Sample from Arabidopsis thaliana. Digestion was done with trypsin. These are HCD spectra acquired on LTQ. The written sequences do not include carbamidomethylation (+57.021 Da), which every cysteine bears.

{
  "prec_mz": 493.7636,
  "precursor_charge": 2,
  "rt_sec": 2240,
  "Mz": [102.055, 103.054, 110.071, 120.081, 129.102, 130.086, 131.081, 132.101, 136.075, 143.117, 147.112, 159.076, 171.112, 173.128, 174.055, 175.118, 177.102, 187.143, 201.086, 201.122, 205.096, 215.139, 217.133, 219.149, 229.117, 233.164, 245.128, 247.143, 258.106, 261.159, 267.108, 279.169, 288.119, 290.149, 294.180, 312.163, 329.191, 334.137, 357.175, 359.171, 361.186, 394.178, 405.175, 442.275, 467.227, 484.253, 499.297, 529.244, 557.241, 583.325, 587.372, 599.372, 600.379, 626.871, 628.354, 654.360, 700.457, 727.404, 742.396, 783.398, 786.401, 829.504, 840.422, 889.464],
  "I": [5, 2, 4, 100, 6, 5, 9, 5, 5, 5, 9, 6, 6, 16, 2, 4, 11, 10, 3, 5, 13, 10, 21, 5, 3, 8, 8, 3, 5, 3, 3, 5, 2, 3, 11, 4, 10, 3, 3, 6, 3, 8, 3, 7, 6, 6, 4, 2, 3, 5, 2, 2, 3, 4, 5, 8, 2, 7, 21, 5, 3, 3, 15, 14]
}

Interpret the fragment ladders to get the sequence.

The precursor sits at m/z 493.7636 with charge 2+, so the neutral mass is 985.513 Da.

The y ladder begins at 19.018 (water plus a proton) and is read from the C-terminus:
y1 175.118: +156.100 = R
y3 329.191: +154.073 = a gap that could be G + P
y4 442.275: +113.084 = L/I
y5 628.354: +186.079 = W
y6 742.396: +114.042 = N
y7 889.464: +147.068 = F
Delta (MH+ - last y): 97.06 = P

The b series goes from the N-terminus, and its starting value is a proton (1.007):
b2 245.128: +244.121 = a gap that could be F + P, or L/I + M
b3 359.171: +114.043 = N

From these steps alone: PFNWL<154.073>R. Read L as L or I.

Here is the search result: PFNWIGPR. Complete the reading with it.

GP weighs 154.074, for the gap of 154.073.
Peptide mass: 985.513 Da (calculated).

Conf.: 99%
Fragment assignments: 120.081 = imm(F), 217.133 = a2, 742.396 = y6, 889.464 = y7, 329.191 = y3, 245.128 = b2, 442.275 = y4, 171.112 = int. IG, 359.171 = b3, 628.354 = y5, 143.117 = int. IG-CO, 175.118 = y1, 312.163 = y3-NH3